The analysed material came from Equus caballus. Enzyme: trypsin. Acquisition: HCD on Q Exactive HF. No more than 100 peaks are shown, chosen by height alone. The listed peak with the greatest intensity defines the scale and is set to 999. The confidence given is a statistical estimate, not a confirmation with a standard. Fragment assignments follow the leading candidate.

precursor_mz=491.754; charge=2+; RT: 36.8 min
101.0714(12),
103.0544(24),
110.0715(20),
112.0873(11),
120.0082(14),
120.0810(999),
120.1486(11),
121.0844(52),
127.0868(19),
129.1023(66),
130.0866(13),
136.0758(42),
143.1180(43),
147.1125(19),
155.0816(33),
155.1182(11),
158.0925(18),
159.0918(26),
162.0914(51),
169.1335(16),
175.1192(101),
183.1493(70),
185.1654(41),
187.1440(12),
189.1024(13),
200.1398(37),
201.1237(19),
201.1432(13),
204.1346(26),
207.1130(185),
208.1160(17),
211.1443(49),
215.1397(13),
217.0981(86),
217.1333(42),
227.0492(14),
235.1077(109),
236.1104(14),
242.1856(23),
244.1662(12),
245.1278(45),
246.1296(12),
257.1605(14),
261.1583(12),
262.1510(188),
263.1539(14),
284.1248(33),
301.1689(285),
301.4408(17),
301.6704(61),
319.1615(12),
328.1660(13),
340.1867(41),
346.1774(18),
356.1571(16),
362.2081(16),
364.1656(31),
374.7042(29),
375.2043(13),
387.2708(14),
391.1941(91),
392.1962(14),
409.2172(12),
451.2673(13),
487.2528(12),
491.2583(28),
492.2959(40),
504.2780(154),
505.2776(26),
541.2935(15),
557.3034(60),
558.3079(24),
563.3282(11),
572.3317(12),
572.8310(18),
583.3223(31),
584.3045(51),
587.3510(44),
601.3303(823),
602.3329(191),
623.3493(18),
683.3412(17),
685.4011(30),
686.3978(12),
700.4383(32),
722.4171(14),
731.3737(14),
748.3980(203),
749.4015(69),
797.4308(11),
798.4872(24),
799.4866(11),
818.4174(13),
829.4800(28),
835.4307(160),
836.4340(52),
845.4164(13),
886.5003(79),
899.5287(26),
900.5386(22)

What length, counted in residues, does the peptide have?
It contains 8 residues.

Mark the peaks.
y1 +R (175.12), y2 +S (262.15), y3 +E (391.19), y4 +L (504.28), y5 +P (601.33), y5^2 (301.17), y6 +F (748.40), y6^2 (374.70), y7 +S (835.43), b2 +FS (235.11), y1-NH3 (158.09), y2-NH3 (245.13), y4-NH3 (487.25), y5-H2O (583.32), y5-NH3 (584.30), y6-NH3 (731.37), y7-H2O^2 (409.22), b2-H2O (217.10), b3-H2O (364.17), a2 (207.11), int. PL-CO (183.15), int. PL (211.14), int. PLE (340.19), imm. R-NH3 (112.09), imm. F (120.08), imm. F iso1 (121.08), a2 iso1 (208.12), b2 iso1 (236.11), y2-NH3 iso1 (246.13), y2 iso1 (263.15), y5^2 iso1 (301.67), y6^2 iso1 (375.20), y3 iso1 (392.20), y4 iso1 (505.28), y5 iso1 (602.33), y6 iso1 (749.40), y7 iso1 (836.43)

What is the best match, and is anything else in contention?
- FSFPLESR (0.99)